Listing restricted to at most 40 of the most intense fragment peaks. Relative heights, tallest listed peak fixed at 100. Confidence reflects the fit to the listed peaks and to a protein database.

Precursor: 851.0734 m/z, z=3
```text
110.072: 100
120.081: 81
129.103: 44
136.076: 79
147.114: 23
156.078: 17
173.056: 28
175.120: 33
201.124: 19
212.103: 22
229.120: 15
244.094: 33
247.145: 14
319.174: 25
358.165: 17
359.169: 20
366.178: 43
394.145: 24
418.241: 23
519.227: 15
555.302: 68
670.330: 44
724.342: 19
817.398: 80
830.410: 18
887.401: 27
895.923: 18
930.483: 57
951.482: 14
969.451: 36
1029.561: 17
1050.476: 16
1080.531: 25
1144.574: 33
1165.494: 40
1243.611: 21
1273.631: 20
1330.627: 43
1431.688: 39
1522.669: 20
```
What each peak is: 110.072 [immonium H], 120.081 [immonium F], 136.076 [immonium Y], 175.120 [y1], 201.124 [a2], 212.103 [internal PN], 229.120 [b2], 319.174 [y3], 358.165 [internal DLE], 366.178 [b3], 418.241 [y4], 555.302 [y5], 670.330 [y6], 724.342 [b6], 817.398 [y7], 887.401 [b7], 930.483 [y8], 1029.561 [y9], 1050.476 [b8], 1144.574 [y10], 1165.494 [b9], 1273.631 [y11], 1522.669 [b12]
ID: LDHPNFYYDLEDVLFDHVSGR
Estimated confidence: 90%
Lower-ranked matches: -
PTMs: none
Formula: C117H163N29O36
Calculated mass: 2550.1816 Da
Precursor error: +6.6 ppm
Source protein: PRISE-like Rossmann-fold domain-containing protein (CFC21_038381, A0A9R1FCH5)
Protein positions: 178-198
Taxon: Triticum aestivum
Neutral mass: 2550.198 Da
Residues the ladder does not order: L1-D2, P4-F6, S19-G20

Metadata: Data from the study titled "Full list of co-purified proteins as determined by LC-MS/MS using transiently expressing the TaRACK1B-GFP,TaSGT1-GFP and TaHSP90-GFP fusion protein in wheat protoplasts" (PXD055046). The sample was prepared from Triticum aestivum. Sample details: material: protoplasts; genotype: transient expression of TaSGT1-GFP; treatment: bait TaSGT1-GFP; time: 16 h after transfection; extract: immunoprecipitation eluate. The sample was digested using trypsin. The fragmentation method was HCD.